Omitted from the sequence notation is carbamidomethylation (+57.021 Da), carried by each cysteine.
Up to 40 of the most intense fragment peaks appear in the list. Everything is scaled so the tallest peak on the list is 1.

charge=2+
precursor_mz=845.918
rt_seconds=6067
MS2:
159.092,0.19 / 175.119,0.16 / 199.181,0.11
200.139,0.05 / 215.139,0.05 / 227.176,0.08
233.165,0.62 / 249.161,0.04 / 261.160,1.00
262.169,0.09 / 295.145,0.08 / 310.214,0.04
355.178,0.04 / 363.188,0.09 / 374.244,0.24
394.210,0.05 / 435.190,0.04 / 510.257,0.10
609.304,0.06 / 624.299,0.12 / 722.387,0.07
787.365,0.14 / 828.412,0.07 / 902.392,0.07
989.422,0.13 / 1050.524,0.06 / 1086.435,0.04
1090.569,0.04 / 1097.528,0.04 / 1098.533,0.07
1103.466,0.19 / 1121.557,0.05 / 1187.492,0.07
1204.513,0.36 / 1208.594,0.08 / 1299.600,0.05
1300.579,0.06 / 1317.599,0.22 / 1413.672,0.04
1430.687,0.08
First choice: LFILTNSDYNFTDK
Estimated probability: 99%
Next best: none
Modified residues: none | Molecular formula: C78H115N17O25 | Share of listed intensity explained: 75% | Cleavages seen: 10 of 13 | Measured neutral mass: 1689.821 Da
Peak assignments:
int. IL-CO: 199.18
int. LT: 215.14
int. IL: 227.18
a2: 233.17
b2: 261.16
y3: 363.19
b3: 374.24
y4: 510.26
y5: 624.30
y6: 787.37
y7: 902.39
y8: 989.42
b9-NH3: 1050.52
y9-NH3: 1086.44
y9: 1103.47
y10-NH3: 1187.49
y10: 1204.51
y11-H2O: 1299.60
y11-NH3: 1300.58
y11: 1317.60
y12: 1430.69

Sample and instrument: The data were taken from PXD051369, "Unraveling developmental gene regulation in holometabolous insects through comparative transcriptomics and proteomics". Material from Bombyx mori was analysed. Sample details: material: whole animal; time: egg, freshly laid (white); stage: egg. Enzyme used for proteolysis: trypsin. Data were collected with HCD fragmentation on Orbitrap Exploris 480.